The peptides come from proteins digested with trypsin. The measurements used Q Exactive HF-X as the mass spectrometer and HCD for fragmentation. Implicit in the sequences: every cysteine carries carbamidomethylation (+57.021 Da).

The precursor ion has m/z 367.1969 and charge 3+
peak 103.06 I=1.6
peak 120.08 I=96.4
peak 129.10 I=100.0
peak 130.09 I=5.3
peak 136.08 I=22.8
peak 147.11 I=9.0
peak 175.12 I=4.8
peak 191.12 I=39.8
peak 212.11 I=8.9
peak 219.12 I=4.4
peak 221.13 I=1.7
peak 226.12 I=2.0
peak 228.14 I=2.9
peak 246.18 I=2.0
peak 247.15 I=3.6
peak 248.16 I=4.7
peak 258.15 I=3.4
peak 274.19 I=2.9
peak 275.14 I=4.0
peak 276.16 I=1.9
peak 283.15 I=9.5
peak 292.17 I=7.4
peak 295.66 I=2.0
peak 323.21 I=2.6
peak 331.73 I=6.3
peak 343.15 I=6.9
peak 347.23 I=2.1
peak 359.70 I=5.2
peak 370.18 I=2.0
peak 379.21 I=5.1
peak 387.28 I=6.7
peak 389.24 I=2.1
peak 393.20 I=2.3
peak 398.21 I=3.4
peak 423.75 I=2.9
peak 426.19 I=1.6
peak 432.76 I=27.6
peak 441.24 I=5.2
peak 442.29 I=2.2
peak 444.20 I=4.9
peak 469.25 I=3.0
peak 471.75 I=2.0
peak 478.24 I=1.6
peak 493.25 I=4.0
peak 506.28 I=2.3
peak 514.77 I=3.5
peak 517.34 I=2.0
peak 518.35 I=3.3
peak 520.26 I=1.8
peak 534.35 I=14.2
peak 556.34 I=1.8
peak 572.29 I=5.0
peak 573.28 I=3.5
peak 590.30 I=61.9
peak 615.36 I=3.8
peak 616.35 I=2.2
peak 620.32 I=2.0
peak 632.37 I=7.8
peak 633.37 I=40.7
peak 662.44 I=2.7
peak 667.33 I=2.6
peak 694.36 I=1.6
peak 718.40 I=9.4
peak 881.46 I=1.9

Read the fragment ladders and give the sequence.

Precursor m/z 367.1969 at 3+ works out to 1098.569 Da neutral mass.

y ladder from the C-terminus, baseline water + proton = 19.018:
y1 147.11: +128.09 = K
y2 248.16: +101.05 = T
y3 379.21: +131.05 = M
y4 493.25: +114.04 = N
y5 590.30: +97.05 = P
y6 718.40: +128.10 = K
y7 881.46: +163.06 = Y
From the last y ion to the whole peptide (MH+): 218.12 = possibly A + F

These steps get as far as [218.12]YKPNMTK, leaving the gaps open.

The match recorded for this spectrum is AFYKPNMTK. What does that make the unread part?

218.12 = AF (calculated 218.106)
Its calculated mass is 1098.553 Da, and the precursor gives 1098.569.

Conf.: almost certain, 99%
Labelled peaks: {"147.11": "y1", "248.16": "y2", "379.21": "y3", "493.25": "y4", "590.30": "y5", "718.40": "y6", "359.70": "y6 2+", "881.46": "y7", "441.24": "y7 2+", "514.77": "y8 2+", "219.12": "b2", "129.10": "y1-H2O", "130.09": "y1-NH3", "572.29": "y5-H2O", "573.28": "y5-NH3", "295.66": "b5-NH3 2+", "191.12": "a2", "212.11": "PN internal", "292.17": "YK internal", "343.15": "PNM internal", "444.20": "PNMT internal", "120.08": "immonium F", "136.08": "immonium Y"}